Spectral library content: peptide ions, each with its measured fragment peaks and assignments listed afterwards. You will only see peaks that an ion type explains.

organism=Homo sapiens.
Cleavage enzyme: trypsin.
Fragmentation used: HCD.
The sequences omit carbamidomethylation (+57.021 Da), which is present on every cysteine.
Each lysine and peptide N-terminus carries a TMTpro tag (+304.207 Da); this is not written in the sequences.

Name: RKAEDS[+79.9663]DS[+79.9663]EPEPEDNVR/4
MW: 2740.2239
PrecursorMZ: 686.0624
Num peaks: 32
158.092 3 y1-NH3+
175.119 18 y1+
199.107 20 internal-EP-CO
227.102 17 internal-EP
274.187 3 y2+
305.214 4 cleaved tag
342.129 6 internal-PED
365.179 19 y6++
371.203 4 y3-NH3+
388.230 24 y3+
403.579 16 b5+++
456.171 4 internal-PEDN
478.227 5 y8++
497.587 8 b7+++
503.256 18 y4+
555.239 4 internal-PEDNV
604.865 7 b5++
614.288 3 y5-H2O+
632.298 17 y5+
639.374 3 b6-H3PO4++
661.568 7 prec-H3PO4++++
661.818 11 prec-H3PO4++++ iso1
696.889 7 b7-H3PO4++
712.323 6 y6-NH3+
729.350 100 y6+
840.381 8 y7-H2O+
844.909 6 b9-H3PO4++
858.393 9 y7+
955.445 42 y8+
1066.477 3 y9-H2O+
1084.483 5 y9+
1153.509 6 y10-H3PO4+
Assignment confidence: 99%

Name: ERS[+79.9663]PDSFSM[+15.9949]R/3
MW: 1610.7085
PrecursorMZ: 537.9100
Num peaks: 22
120.081 35 imm(F)
157.108 10 y1-H2O+
158.092 32 y1-NH3+
175.119 82 y1+
258.156 10 y2-CH4SO+
295.682 24 b2++
305.214 14 cleaved tag
330.193 77 b3-H3PO4++
345.188 11 y3-CH4SO+
379.182 54 b3++
434.255 18 b1+
436.233 13 b5-H3PO4++
485.221 28 b5++
492.255 19 y4-CH4SO+
505.250 53 prec-H3PO4+++
516.576 89 prec-CH4SO+++
519.732 9 b6-H2O++
579.287 85 y5-CH4SO+
636.785 9 b8-H2O++
643.285 27 y5+
791.366 100 y7-CH4SO+
855.364 31 y7+
Assignment confidence: 98%

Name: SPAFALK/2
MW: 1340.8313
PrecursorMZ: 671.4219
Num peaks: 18
120.081 14 imm(F)
305.214 32 cleaved tag
316.165 12 internal-PAF
364.250 15 a1+
387.203 9 internal-PAFA
392.245 60 b1+
451.319 100 y1+
532.340 6 a3+
560.335 23 b3+
564.403 26 y2+
635.440 21 y3+
662.416 7 prec-H2O++
679.410 10 a4+
707.404 20 b4+
778.440 25 b5+
782.508 18 y4+
891.523 19 b6+
950.597 60 y6+
Assignment confidence: 98%